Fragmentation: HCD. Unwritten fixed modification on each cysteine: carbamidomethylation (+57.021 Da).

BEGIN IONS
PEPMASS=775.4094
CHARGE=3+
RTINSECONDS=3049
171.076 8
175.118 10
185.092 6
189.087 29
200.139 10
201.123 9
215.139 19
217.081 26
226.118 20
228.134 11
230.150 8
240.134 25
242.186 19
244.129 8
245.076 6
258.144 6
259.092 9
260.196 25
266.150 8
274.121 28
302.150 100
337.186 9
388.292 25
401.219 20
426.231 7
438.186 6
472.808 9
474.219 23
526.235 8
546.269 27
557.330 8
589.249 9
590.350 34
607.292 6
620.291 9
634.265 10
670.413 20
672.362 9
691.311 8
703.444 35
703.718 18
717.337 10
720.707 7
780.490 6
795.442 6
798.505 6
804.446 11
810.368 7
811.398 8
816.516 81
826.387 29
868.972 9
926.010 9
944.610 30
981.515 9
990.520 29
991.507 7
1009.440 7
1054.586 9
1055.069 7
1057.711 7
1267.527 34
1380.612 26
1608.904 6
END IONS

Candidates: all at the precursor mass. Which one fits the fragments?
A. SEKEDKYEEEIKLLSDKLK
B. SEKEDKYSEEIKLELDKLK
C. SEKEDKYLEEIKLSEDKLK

Best fit: A
Counting the matched b and y ions gives 21 for A, 10 for B and 10 for C.

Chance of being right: 0.99
What each peak is:
- 260.196: y2
- 388.292: y3
- 590.350: y5
- 703.444: y6
- 816.516: y7
- 944.610: y8
- 472.808: y8^2
- 1057.711: y9
- 804.446: y13^2
- 926.010: y15^2
- 990.520: y16^2
- 1054.586: y17^2
- 217.081: b2
- 474.219: b4
- 589.249: b5
- 717.337: b6
- 1009.440: b8
- 1267.527: b10
- 634.265: b10^2
- 1380.612: b11
- 811.398: b13^2
- 242.186: y2-18
- 798.505: y7-18
- 795.442: y13-18^2
- 981.515: y16-18^2
- 189.087: a2
- 201.123: int(LS)
- 230.150: int(EK-28)
- 240.134: int(EK-18)
- 244.129: int(DK)
- 245.076: int(ED)
- 258.144: int(EK)
- 259.092: int(EE)